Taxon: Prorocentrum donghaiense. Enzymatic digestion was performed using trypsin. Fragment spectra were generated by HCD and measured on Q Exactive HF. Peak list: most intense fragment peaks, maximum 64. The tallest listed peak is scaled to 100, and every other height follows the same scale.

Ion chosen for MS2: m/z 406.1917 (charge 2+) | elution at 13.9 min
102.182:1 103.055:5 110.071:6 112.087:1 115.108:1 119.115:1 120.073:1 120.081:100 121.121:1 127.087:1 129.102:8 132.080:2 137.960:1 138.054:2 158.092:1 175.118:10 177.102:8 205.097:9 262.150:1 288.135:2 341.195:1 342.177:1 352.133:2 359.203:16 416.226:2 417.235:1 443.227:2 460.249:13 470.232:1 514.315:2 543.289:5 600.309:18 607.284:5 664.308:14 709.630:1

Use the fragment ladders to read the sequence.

With a charge of 2+, the precursor at m/z 406.1917 amounts to 810.369 Da as a neutral molecule.

From the C-terminus, the y series, with water plus one proton (19.018) as its origin:
y1 175.118: +156.100 = R
y2 262.150: +87.032 = S
y3 359.203: +97.053 = P
y4 460.249: +101.046 = T
y5 607.284: +147.035 = M(+15.99)
y6 664.308: +57.024 = G
Interval from the last y ion to the full peptide (MH+): 147.07 = F

b ladder as read from the N-terminus, with a proton (1.007) as the base:
b2 205.097: +204.090 = maybe F + G; order not shown
b3 352.133: +147.036 = M(+15.99)

The peptide comes out as FGM[Oxidation]TPSR, calculated mass 810.369 Da.

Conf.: 99%
Ions assigned: 120.08 = immonium F, 600.31 = y6-64, 359.20 = y3, 664.31 = y6, 460.25 = y4, 175.12 = y1, 205.10 = b2, 177.10 = a2, 543.29 = y5-64, 607.28 = y5, 443.23 = y4-17, 288.14 = b3-64, 352.13 = b3, 158.09 = y1-17, 262.15 = y2, 341.20 = y3-18, 342.18 = y3-17, 112.09 = immonium R-17